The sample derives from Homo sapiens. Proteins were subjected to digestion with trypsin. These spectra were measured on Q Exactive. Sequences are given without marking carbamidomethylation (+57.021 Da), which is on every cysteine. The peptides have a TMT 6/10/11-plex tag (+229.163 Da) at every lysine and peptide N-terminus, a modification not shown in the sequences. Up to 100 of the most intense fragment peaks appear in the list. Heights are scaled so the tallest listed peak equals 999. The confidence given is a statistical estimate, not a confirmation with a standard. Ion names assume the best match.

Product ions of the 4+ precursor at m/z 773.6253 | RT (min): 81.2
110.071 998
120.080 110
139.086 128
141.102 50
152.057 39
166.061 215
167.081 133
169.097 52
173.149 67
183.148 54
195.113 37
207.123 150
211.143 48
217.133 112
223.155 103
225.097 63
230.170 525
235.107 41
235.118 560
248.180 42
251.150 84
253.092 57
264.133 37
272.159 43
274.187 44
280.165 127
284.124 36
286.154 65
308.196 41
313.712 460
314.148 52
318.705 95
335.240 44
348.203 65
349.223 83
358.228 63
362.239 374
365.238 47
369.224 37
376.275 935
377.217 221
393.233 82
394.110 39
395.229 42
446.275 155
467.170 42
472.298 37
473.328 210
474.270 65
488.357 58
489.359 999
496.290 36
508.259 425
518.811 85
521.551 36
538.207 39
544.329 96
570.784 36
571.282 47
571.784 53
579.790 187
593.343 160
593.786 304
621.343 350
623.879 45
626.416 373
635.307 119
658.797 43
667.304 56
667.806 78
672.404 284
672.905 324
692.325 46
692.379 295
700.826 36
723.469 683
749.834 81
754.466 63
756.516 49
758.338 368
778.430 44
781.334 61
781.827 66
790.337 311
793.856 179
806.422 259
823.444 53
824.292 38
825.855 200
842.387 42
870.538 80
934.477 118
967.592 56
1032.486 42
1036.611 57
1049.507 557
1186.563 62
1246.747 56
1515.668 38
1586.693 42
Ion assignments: y1 +K = 376.275 | y2 +I = 489.359 | y3 +H = 626.416 | y3 2+ = 313.712 | y4 +P = 723.469 | y4 2+ = 362.239 | y5 +F = 870.538 | y6 +P = 967.592 | b1 +Y = 393.233 | b2 +D = 508.259 | b3 +L = 621.343 | b4 +A = 692.379 | b5 +N = 806.422 | b6 +Q = 934.477 | b7 +D = 1049.507 | b8 +H = 1186.563 | b8 2+ = 593.786 | b9 2+ +M[Oxidation] = 667.304 | b11 2+ +MD = 790.337 | b12 2+ +A = 825.855 | y7-H3PO4 = 1036.611 | y7-H3PO4 2+ = 518.811 | y9-H3PO4 = 1246.747 | y9-H3PO4 2+ = 623.879 | y10-H3PO4 2+ = 672.404 | b7-NH3 = 1032.486 | b11-CH4SO = 1515.668 | b11-H2O 2+ = 781.334 | b11-NH3 2+ = 781.827 | a1 = 365.238 | a3 = 593.343 | a5 = 778.430 | int AP-CO = 141.102 | int AP = 169.097 | int PL-CO = 183.148 | int PP = 195.113 | int PH-CO = 207.123 | int PL = 211.143 | int HI-CO = 223.155 | int DH-CO = 225.097 | int PH = 235.118 | int HI = 251.150 | int DH = 253.092 | int DAP = 284.124 | int PPL = 308.196 | int PHI = 348.203 | int M[Oxidation]MD = 394.110 | H immonium = 110.071 | F immonium = 120.080 | cleaved tag = 230.170 | b9 2+ 13C = 667.806 | y10-H3PO4 2+ 13C = 672.905
Suggested sequence: YDLANQDHM[Oxidation]MDAPPLS[Phospho]PFPHIK
Assignment confidence: very likely, 90%
Next best: YDLANQDHMM[Oxidation]DAPPLS[Phospho]PFPHIK, long shot, 5%
Modifications: oxidation on M9 and phosphorylation on S16 | Elemental formula: C130[13C]8H210N31[15N]2O41PS2 | Monoisotopic mass: 3090.4750 Da | Explained intensity: 74% | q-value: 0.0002 | Order not shown by the fragments: M10-D11, P13-S16